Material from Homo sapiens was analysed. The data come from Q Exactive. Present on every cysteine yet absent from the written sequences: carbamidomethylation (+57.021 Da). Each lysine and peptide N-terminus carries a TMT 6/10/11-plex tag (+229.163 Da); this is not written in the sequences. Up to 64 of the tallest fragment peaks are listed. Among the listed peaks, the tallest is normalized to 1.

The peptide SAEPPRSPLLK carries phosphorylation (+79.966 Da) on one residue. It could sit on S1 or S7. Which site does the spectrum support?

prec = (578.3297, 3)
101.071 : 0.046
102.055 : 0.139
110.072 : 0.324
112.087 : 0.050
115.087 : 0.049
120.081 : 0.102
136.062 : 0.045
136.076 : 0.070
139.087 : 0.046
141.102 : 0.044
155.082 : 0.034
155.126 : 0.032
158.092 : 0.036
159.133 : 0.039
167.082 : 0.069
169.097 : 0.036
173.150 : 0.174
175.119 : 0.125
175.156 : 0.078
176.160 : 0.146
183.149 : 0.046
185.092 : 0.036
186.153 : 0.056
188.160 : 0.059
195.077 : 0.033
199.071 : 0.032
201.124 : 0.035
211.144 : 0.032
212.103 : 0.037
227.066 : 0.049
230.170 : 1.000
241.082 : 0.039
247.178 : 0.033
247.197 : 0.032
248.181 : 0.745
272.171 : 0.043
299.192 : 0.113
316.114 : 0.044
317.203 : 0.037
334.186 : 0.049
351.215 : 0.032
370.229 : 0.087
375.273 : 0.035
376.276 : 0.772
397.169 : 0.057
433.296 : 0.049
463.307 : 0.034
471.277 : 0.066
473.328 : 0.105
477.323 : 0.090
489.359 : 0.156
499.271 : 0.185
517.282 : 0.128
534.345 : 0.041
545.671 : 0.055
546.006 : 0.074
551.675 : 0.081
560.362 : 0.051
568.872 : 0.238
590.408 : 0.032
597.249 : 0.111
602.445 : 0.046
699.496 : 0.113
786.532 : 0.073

There is a fit between y8^2+ at 568.872, b3 at 597.249 and y5 at 786.532 and S1, and none between y8^2+ at 568.872, b3 at 597.249 and y5 at 786.532 and S7. It sits on S1: S(ph)AEPPRSPLLK.

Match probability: 0.99
Assigned peaks: 102.06 immonium E | 112.09 immonium R-17 | 230.17 whole tag | 351.22 int. PPR | 370.23 b2-98 | 376.28 y1 | 397.17 b1 | 463.31 y6-17^2+ | 489.36 y2 | 499.27 b3-98 | 517.28 b8-98^2+ | 545.67 p-98^3+ | 546.01 p-98^3+ isotope | 560.36 y8-17^2+ | 568.87 y8^2+ | 597.25 b3 | 602.45 y3 | 699.50 y4 | 786.53 y5